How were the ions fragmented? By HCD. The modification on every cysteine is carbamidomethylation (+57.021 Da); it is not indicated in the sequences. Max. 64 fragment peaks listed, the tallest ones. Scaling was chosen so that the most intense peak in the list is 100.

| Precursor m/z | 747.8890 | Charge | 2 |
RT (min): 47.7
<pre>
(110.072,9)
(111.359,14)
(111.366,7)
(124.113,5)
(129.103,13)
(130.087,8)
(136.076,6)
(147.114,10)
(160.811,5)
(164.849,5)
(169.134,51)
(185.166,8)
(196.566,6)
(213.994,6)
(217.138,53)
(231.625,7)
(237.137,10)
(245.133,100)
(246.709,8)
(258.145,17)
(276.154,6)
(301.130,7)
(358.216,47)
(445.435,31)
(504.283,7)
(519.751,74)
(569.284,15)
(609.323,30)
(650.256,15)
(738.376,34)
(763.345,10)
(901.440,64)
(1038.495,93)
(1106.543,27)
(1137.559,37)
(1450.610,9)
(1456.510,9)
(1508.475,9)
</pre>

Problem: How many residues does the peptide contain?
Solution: Residue count: 12.

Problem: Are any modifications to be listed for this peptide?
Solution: Modifications to report: none.

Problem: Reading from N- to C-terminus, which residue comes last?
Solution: Lysine (K)

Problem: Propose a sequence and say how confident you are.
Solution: LMLVHYEGYLEK
Posterior probability: 0.99

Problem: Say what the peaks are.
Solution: {"110.072": "imm. H", "129.103": "y1-18", "130.087": "y1-17", "136.076": "imm. Y", "147.114": "y1", "217.138": "a2", "237.137": "VH internal", "245.133": "b2", "258.145": "y2-18", "276.154": "y2", "301.130": "HY internal", "358.216": "b3", "519.751": "y8^2", "569.284": "y9^2", "609.323": "y5", "738.376": "y6", "901.440": "y7", "1038.495": "y8", "1106.543": "b9", "1137.559": "y9"}

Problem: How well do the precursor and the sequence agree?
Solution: Taking 747.8867 as the calculated m/z, the error equals +3.1 ppm.

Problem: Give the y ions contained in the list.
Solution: y1, y2, y5, y6, y7, y8 and y9.

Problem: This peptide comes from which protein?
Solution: Peptidyl-prolyl cis-trans isomerase FKBP14 (FKBP14, Q9NWM8), residues 47 to 58.

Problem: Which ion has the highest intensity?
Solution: The m/z 245.133 peak is b2, meaning the first 2 residues (LM), charge 1+.